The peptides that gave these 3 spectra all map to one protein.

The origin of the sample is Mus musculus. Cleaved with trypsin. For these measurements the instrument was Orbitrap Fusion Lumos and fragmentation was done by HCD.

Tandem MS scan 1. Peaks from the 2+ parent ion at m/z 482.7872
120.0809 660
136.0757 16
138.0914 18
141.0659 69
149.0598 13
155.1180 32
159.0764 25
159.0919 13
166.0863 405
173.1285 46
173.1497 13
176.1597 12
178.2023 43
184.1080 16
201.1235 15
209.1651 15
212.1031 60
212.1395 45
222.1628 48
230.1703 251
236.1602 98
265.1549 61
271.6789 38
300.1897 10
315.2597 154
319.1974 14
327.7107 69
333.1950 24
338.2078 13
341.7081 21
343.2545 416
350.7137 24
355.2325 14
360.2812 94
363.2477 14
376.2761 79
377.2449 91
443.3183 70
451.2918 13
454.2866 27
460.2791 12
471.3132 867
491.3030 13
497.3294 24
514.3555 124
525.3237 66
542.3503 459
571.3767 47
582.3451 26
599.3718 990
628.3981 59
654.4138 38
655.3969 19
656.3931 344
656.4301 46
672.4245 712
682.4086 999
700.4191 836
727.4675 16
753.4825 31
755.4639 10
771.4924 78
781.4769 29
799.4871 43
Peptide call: [TMT6plex]-LQAGTVF (99%)
Ions assigned: y1 166.0863; y2 265.1549; b1 343.2545; b2 471.3132; b3 542.3503; b4 599.3718; b5 700.4191; b6 799.4871; b2-NH3 454.2866; b3-NH3 525.3237; b4-NH3 582.3451; b5-H2O 682.4086; b6-H2O 781.4769; a1 315.2597; a2 443.3183; a3 514.3555; a4 571.3767; a5 672.4245; a6 771.4924; internal GT-H2O 141.0659; internal GT 159.0764; internal TV-CO 173.1285; internal TV 201.1235; F immonium 120.0809; cleaved tag 230.1703

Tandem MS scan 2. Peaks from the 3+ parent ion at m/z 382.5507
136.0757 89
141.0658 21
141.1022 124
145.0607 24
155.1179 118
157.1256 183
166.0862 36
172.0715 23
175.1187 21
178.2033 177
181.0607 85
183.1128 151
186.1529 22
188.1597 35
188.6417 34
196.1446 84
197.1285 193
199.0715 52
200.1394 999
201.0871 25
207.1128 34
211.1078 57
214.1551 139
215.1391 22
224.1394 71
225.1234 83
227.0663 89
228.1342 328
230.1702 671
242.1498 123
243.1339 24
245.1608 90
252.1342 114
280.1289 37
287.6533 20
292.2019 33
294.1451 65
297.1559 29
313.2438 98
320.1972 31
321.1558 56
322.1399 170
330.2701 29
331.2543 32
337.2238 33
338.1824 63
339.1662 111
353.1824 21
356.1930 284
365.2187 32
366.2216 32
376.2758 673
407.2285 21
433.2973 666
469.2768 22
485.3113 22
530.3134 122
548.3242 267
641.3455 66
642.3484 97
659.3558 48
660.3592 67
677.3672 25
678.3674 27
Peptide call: NIQLEDGK[TMT6plex] (99%)
Ions assigned: y1 376.2758; y1++ 188.6417; y2 433.2973; y3 548.3242; y4 677.3672; b2 228.1342; b3 356.1930; b4 469.2768; y3-H2O 530.3134; y4-H2O 659.3558; b2-NH3 211.1078; b3-H2O 338.1824; b3-NH3 339.1662; a2 200.1394; internal IQ-CO 214.1551; internal LE-CO 215.1391; internal LE-H2O 225.1234; internal IQ 242.1498; internal LE 243.1339; cleaved tag 230.1702

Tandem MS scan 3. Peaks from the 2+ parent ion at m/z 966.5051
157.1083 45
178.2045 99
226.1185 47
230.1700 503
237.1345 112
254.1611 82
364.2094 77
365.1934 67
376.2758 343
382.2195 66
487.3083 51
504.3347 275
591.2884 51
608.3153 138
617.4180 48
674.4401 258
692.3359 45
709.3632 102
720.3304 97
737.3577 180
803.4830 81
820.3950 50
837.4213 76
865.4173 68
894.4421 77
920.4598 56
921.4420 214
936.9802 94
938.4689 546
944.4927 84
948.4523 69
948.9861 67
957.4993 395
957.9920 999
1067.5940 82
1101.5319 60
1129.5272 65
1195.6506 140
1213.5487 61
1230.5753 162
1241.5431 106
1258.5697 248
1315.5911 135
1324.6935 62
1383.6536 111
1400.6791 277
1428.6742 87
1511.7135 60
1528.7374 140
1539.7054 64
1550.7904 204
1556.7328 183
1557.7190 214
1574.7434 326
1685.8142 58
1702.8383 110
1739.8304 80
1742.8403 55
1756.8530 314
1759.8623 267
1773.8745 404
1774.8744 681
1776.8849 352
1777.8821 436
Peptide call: RPQPEEGATYEGIQK[TMT6plex] (99%)
Ions assigned: y1 376.2758; y2 504.3347; y3 617.4180; y4 674.4401; y5 803.4830; y7 1067.5940; y9 1195.6506; y10 1324.6935; y12 1550.7904; b2 254.1611; b3 382.2195; b5 608.3153; b6 737.3577; b8 865.4173; b10 1129.5272; b11 1258.5697; b12 1315.5911; b13 1428.6742; b14 1556.7328; y2-NH3 487.3083; b2-NH3 237.1345; b3-H2O 364.2094; b3-NH3 365.1934; b5-NH3 591.2884; b6-NH3 720.3304; b9-H2O 948.4523; b11-NH3 1241.5431; b14-NH3 1539.7054; a6 709.3632; a8 837.4213; a10 1101.5319; a11 1230.5753; a13 1400.6791; a14 1528.7374; prec-H2O++ 957.4993; prec-NH3++ 957.9920; internal PQ 226.1185; cleaved tag 230.1700

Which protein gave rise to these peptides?
Cytosolic 10-formyltetrahydrofolate dehydrogenase (Aldh1l1, Q8R0Y6).

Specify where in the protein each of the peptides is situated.
RPQPEEGATYEGIQK (191-205), NIQLEDGK (291-298), LQAGTVF (853-859).

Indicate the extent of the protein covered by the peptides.
The coverage comes to 30 of 902 residues, or 3%.